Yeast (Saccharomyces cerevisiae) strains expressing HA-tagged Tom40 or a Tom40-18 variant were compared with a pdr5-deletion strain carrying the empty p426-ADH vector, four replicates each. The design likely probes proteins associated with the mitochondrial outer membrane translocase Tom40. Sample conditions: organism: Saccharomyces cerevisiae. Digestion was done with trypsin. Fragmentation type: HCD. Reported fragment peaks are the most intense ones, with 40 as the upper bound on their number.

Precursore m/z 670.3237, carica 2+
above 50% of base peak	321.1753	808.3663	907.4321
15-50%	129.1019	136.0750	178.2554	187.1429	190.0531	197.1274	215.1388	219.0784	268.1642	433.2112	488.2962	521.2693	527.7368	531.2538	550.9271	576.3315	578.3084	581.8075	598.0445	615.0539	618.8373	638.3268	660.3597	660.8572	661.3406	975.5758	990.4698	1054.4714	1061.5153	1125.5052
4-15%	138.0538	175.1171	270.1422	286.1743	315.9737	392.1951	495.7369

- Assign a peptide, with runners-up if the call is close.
  LTAM[+15.9949]VDDSAVSSK, 99%

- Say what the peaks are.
  129.1019 = y1-H2O, 187.1429 = a2, 197.1274 = b2-H2O, 215.1388 = b2, 219.0784 = int(AM[+15.9949]), 268.1642 = b3-H2O, 286.1743 = b3, 321.1753 = y3, 433.2112 = b4, 495.7369 = y10-CH4SO++, 527.7368 = y10++, 578.3084 = y6, 638.3268 = p-CH4SO++, 808.3663 = y8, 907.4321 = y9, 990.4698 = y10-CH4SO, 1054.4714 = y10, 1125.5052 = y11

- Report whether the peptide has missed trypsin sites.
  No, none.

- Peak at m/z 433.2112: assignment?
  The ion b4 accounts for m/z 433.2112: the first 4 residues (LTAM), charge 1+.

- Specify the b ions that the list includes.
  b2, b3 and b4.

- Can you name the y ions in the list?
  y3, y6, y8, y9, y10 and y11.